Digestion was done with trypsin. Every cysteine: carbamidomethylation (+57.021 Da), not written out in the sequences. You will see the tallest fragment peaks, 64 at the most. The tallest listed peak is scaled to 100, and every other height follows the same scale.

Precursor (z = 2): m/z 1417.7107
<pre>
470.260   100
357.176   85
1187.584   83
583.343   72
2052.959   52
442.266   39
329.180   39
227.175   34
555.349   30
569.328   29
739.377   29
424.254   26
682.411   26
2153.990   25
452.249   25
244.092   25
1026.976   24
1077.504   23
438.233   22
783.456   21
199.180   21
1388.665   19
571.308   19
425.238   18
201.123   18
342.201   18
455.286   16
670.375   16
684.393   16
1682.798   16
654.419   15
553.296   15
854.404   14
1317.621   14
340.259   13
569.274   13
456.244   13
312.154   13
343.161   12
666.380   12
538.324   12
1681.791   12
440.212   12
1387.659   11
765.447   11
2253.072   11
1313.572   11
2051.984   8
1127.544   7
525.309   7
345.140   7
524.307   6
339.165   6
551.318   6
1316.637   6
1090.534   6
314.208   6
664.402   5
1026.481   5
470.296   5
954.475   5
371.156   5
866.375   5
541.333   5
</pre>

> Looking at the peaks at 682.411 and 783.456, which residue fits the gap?
A gap of 101.045 fits threonine (T), residue mass 101.048.

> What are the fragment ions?
y4 (438.233) | y5 (569.274) | y7 (739.377) | y8 (854.404) | y10 (1090.534) | y11 (1187.584) | y12 (1316.637) | y13 (1387.659) | y15 (1681.791) | y19++ (1026.481) | b3 (244.092) | b4 (343.161) | b5 (456.244) | b6 (569.328) | b7 (682.411) | b8 (783.456) | y2-NH3 (201.123) | b6-H2O (551.318) | b7-H2O (664.402) | b8-H2O (765.447) | a6 (541.333) | a7 (654.419) | LLI internal (340.259) | TPSA internal (357.176) | PSAD internal (371.156) | y13 iso1 (1388.665) | y15 iso1 (1682.798)

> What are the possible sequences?
GADVLLITPSADFFAEPHVDGLMGYAK - 99%

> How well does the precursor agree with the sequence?
The error is +2.5 ppm, given a calculated m/z of 1417.7071.

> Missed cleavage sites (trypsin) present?
No site was missed.

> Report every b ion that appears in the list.
b3, b4, b5, b6, b7 and b8.

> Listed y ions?
y4, y5, y7, y8, y10, y11, y12, y13, y15 and y19.